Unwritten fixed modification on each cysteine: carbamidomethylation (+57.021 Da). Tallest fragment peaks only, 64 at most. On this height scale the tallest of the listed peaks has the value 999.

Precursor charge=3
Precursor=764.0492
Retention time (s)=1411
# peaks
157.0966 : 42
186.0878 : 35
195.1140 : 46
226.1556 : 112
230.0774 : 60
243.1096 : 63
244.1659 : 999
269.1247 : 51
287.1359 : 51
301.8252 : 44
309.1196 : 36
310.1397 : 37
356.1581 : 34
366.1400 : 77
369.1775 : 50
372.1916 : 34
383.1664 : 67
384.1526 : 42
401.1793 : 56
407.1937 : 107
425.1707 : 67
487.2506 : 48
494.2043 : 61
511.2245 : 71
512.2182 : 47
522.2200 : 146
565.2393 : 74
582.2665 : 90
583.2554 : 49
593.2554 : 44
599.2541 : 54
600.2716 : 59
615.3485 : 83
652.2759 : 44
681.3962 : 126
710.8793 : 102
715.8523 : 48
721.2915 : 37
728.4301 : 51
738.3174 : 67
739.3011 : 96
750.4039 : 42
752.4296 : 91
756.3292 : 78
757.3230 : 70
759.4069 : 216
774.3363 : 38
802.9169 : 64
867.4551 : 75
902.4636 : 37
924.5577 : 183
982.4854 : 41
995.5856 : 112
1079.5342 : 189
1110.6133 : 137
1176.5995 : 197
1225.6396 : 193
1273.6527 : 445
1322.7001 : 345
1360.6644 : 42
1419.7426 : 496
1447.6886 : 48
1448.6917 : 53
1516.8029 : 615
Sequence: GGQGTQASSPPPN[+0.9840]DAPVIKQDPK
Confidence: 0.99
Other contenders: none
Mods: deamidation on N13
Precursor mass error: +0.9 ppm
Backbone bonds with an ion: 14 of 22
Species: Sordaria macrospora
Measured neutral mass: 2289.126 Da
What each peak is:
244.17  y2
1516.80  y14
1419.74  y13
1322.70  y12
1225.64  y11
1079.53  y21-18(2+)
924.56  y8
522.22  internal-PPPN[+0.9840]D
1110.61  y10
681.40  internal-PVIKQD
226.16  y2-18
995.59  y9
407.19  internal-PPPN[+0.9840]
582.27  b7-18
615.35  y5
756.33  b9-18
511.22  b6-18
757.32  b9-17
383.17  b5-18
243.11  b3
600.27  b7
401.18  b5
269.12  internal-QGT-18
287.14  internal-QGT
728.43  y6
369.18  internal-SSPP
583.26  b7-17
487.25  y4
512.22  b6-17
195.11  internal-PP
593.26  internal-PPPN[+0.9840]DA
750.40  y14-17(2+)
384.15  b5-17
774.34  b9
310.14  internal-PPN[+0.9840]
902.46  b19(2+)
186.09  internal-GQ

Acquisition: The sample originates from Sordaria macrospora. Recorded for this sample: strain: R19027 (wild type); genotype: wild type; genome: PRJNA391581; material: mycelium; time: 7 days; medium: BMM liquid medium; method: trypsin digestion, pH 8. enzyme=trypsin.